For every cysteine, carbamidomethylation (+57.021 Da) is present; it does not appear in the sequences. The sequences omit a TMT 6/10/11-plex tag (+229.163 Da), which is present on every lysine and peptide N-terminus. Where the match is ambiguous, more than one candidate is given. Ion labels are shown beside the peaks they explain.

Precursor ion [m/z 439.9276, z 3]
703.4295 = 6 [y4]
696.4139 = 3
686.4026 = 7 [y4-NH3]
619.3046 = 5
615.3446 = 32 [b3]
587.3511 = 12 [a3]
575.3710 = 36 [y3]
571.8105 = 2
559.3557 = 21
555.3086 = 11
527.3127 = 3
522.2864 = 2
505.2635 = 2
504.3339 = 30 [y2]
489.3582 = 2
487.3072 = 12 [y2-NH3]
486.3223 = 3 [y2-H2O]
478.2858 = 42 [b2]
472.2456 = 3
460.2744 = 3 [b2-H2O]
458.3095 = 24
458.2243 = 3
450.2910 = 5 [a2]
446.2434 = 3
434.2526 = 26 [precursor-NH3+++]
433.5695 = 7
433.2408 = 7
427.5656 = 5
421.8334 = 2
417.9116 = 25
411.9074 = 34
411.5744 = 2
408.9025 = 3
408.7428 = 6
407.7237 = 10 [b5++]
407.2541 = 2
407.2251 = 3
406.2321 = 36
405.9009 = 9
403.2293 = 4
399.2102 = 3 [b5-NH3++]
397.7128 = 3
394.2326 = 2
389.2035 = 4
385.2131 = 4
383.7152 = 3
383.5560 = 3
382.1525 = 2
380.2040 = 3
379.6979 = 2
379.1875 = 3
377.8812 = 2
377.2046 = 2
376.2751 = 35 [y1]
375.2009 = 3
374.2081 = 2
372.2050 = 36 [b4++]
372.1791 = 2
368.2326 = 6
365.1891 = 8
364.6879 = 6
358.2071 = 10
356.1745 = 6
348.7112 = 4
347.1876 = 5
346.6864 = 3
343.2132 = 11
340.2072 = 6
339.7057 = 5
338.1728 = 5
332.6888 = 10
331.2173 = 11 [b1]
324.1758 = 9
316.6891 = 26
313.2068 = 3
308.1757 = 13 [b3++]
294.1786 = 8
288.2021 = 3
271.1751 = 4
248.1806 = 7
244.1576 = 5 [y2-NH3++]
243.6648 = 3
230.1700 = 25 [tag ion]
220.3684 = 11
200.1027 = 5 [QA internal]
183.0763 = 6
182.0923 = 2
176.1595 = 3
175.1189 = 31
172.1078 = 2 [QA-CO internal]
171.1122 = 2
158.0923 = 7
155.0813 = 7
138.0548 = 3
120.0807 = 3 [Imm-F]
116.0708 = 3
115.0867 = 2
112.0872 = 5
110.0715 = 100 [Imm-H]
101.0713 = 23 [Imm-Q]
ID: TFHQAQK (prob. 99%)
Mods: only the fixed ones; Chemical formula: C54[13C]8H98N14[15N]2O15; Monoisotopic mass: 1316.7607 Da; Explained intensity: 49%; Cleavages seen: 6 of 6; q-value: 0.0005; Species: Oceanidesulfovibrio marinus; Neutral mass: 1316.761 Da; Order not fixed by the main ion series: none
Probable co-eluting peptide: M[+15.9949]QNHTGLLR [z=3] - 175.1189 (y1) | 288.2021 (y2) | 458.3095 (y4) | 505.2635 (b2) | 559.3557 (y5) | 619.3046 (b3) | 696.4139 (y6)

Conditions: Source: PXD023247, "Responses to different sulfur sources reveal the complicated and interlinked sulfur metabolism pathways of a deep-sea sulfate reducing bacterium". organism=Oceanidesulfovibrio marinus. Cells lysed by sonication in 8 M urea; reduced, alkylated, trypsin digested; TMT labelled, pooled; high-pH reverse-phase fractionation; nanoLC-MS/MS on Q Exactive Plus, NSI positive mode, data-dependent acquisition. The sample: run type: fraction series; strain: CS1; material: cells. Proteins were cut into peptides with trypsin. Instrument: Q Exactive Plus, HCD.